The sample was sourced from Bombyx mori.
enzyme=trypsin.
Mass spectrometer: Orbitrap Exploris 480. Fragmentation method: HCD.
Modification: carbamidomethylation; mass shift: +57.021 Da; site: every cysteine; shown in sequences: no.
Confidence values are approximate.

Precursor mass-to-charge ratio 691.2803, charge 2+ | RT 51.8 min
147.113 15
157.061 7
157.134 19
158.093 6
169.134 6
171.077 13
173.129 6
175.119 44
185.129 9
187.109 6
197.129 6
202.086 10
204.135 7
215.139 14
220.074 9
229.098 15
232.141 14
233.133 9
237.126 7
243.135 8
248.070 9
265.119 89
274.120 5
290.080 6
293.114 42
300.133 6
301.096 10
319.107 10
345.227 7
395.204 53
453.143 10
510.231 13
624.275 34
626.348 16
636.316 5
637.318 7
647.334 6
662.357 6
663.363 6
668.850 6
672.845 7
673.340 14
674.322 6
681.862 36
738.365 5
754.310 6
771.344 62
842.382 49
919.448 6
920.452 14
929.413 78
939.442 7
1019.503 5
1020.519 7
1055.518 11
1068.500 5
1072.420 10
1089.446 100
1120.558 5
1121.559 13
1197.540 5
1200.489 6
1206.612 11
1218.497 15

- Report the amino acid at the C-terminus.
  Arginine (R)

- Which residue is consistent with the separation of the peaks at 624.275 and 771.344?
  For a gap of 147.069, the match is phenylalanine (F), with residue mass 147.068.

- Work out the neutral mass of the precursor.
  It comes to 1380.546 Da, via (m/z − 1.00728) × 2.

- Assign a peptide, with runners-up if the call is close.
  YECSAFNDYGR
P(correct): 99%

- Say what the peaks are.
  y1	175.119
y2	232.141
y3	395.204
y4	510.231
y5	624.275
y6	771.344
y7	842.382
y8	929.413
y9	1089.446
y10	1218.497
b2	293.114
b3	453.143
y1-NH3	158.093
y6-NH3	754.310
y9-NH3	1072.420
a2	265.119
internal CS-CO	220.074
internal CS	248.070
internal EC	290.080
internal CSA-H2O	301.096
internal CSA	319.107

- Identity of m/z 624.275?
  m/z 624.275 corresponds to y5, i.e. the last 5 residues (NDYGR), charge 1+.